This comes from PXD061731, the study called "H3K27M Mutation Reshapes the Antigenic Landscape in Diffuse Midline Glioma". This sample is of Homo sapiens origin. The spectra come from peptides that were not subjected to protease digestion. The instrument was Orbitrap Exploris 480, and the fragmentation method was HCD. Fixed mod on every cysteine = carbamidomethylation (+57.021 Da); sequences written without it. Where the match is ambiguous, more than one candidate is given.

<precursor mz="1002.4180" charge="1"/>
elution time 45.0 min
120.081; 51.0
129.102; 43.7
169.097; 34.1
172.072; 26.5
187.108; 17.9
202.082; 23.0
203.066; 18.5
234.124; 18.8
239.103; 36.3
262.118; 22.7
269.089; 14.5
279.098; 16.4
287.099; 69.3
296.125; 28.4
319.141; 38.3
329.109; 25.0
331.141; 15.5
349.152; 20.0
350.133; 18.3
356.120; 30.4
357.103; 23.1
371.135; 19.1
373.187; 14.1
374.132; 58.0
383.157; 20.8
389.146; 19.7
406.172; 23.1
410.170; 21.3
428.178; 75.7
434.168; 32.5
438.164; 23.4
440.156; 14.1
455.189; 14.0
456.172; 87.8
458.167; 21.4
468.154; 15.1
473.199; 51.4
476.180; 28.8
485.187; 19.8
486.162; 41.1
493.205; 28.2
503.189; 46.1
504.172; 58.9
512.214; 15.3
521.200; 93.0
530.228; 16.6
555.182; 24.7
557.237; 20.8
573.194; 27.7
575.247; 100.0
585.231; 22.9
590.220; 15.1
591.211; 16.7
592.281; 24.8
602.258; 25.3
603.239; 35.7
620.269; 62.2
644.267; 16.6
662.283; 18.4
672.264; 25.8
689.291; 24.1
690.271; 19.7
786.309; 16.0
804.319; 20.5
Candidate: VSDGNFSNY
Match probability: 0.99
Other candidates: none close
Formula: C43H59N11O17
Calculated mass: 1001.4090 Da
Error: +1.7 ppm
Backbone bonds with an ion: 5 of 8
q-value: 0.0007
Protein: Terminal nucleotidyltransferase 5C (TENT5C, Q5VWP2)
Measured neutral mass: 1001.411 Da
Peak identities:
120.081  immonium F
187.108  b2
287.099  internal DGN
296.125  y2
319.141  internal GNF
331.141  internal NFS-H2O
349.152  internal NFS
374.132  internal SDGN
383.157  y3
406.172  internal GNFS
434.168  internal DGNF
455.189  b5-H2O
456.172  b5-NH3
473.199  b5
512.214  y4-H2O
530.228  y4
602.258  b6-H2O
603.239  b6-NH3
620.269  b6
644.267  y5
689.291  b7-H2O
690.271  b7-NH3
804.319  b8-NH3